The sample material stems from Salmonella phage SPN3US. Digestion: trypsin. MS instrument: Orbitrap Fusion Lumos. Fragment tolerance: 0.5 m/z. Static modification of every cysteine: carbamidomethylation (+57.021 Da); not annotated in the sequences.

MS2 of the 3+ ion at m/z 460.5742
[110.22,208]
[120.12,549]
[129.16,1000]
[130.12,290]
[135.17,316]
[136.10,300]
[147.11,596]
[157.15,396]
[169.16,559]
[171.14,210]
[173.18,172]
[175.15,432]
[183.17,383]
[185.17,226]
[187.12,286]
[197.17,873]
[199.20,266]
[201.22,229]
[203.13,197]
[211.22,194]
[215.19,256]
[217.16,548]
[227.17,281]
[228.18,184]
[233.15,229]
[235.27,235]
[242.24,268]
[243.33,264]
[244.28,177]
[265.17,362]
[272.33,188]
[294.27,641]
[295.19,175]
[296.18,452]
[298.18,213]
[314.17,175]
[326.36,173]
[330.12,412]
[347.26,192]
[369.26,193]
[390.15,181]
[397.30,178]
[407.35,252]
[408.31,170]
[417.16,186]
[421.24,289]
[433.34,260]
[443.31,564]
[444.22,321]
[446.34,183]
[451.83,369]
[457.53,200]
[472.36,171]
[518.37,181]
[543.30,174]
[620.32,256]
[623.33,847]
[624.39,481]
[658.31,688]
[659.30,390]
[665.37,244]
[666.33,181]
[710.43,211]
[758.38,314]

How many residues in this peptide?
It has 12 residues.

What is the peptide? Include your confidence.
LKADDDVSEIFK
ID confidence: very high

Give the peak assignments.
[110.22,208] ?
[120.12,549] imm(F)
[129.16,1000] y1-H2O
[130.12,290] ?
[135.17,316] ?
[136.10,300] ?
[147.11,596] y1
[157.15,396] b3++
[169.16,559] ?
[171.14,210] ?
[173.18,172] ?
[175.15,432] ?
[183.17,383] ?
[185.17,226] ?
[187.12,286] ?
[197.17,873] ?
[199.20,266] ?
[201.22,229] ?
[203.13,197] ?
[211.22,194] ?
[215.19,256] ?
[217.16,548] ?
[227.17,281] ?
[228.18,184] ?
[233.15,229] ?
[235.27,235] ?
[242.24,268] b2
[243.33,264] ?
[244.28,177] ?
[265.17,362] ?
[272.33,188] b5++
[294.27,641] y2
[295.19,175] ?
[296.18,452] ?
[298.18,213] ?
[314.17,175] ?
[326.36,173] ?
[330.12,412] b6++
[347.26,192] ?
[369.26,193] ?
[390.15,181] ?
[397.30,178] ?
[407.35,252] y3
[408.31,170] ?
[417.16,186] ?
[421.24,289] ?
[433.34,260] ?
[443.31,564] ?
[444.22,321] ?
[446.34,183] ?
[451.83,369] ?
[457.53,200] ?
[472.36,171] ?
[518.37,181] ?
[543.30,174] b5
[620.32,256] ?
[623.33,847] y5
[624.39,481] ?
[658.31,688] b6
[659.30,390] b6 isotope
[665.37,244] ?
[666.33,181] ?
[710.43,211] ?
[758.38,314] ?